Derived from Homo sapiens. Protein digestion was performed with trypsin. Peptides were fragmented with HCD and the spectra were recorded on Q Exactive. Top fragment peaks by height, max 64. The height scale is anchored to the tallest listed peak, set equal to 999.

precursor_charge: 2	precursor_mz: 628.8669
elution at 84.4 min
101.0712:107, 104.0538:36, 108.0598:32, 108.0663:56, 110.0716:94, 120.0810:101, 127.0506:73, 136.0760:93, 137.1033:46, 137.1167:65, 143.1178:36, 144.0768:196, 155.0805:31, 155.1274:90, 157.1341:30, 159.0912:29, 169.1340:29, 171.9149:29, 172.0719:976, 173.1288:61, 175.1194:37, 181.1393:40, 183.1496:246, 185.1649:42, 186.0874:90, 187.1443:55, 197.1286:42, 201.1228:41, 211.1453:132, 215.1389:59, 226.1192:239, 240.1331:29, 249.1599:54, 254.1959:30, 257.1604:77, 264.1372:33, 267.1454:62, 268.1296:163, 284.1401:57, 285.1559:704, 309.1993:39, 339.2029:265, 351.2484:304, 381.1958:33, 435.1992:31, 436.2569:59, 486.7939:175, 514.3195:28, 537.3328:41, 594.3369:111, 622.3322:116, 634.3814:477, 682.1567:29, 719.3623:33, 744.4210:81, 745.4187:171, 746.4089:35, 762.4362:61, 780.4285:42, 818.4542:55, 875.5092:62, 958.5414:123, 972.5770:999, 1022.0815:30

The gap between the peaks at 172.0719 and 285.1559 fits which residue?
A gap of 113.0840 fits leucine or isoleucine (L/I), residue mass 113.0841.

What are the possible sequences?
NGIPIQPWPVK[+8.0142]
Estimated confidence: 0.99

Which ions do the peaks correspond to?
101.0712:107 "Q immonium", 104.0538:36 "none", 108.0598:32 "none", 108.0663:56 "none", 110.0716:94 "none", 120.0810:101 "none", 127.0506:73 "none", 136.0760:93 "none", 137.1033:46 "none", 137.1167:65 "y1-H2O", 143.1178:36 "none", 144.0768:196 "a2", 155.0805:31 "none", 155.1274:90 "y1", 157.1341:30 "none", 159.0912:29 "W immonium", 169.1340:29 "int. PV-CO", 171.9149:29 "none", 172.0719:976 "b2", 173.1288:61 "none", 175.1194:37 "none", 181.1393:40 "none", 183.1496:246 "int. IP-CO", 185.1649:42 "none", 186.0874:90 "none", 187.1443:55 "none", 197.1286:42 "int. PV", 201.1228:41 "none", 211.1453:132 "int. IP", 215.1389:59 "none", 226.1192:239 "int. QP", 240.1331:29 "none", 249.1599:54 "none", 254.1959:30 "y2", 257.1604:77 "a3", 264.1372:33 "none", 267.1454:62 "b3-H2O", 268.1296:163 "b3-NH3", 284.1401:57 "int. PW", 285.1559:704 "b3", 309.1993:39 "none", 339.2029:265 "int. PIQ", 351.2484:304 "y3", 381.1958:33 "int. PWP", 435.1992:31 "none", 436.2569:59 "int. PIQP", 486.7939:175 "y8++", 514.3195:28 "none", 537.3328:41 "y4", 594.3369:111 "none", 622.3322:116 "int. PIQPW", 634.3814:477 "y5", 682.1567:29 "none", 719.3623:33 "none", 744.4210:81 "none", 745.4187:171 "y6-NH3", 746.4089:35 "none", 762.4362:61 "y6", 780.4285:42 "none", 818.4542:55 "none", 875.5092:62 "none", 958.5414:123 "none", 972.5770:999 "y8", 1022.0815:30 "none"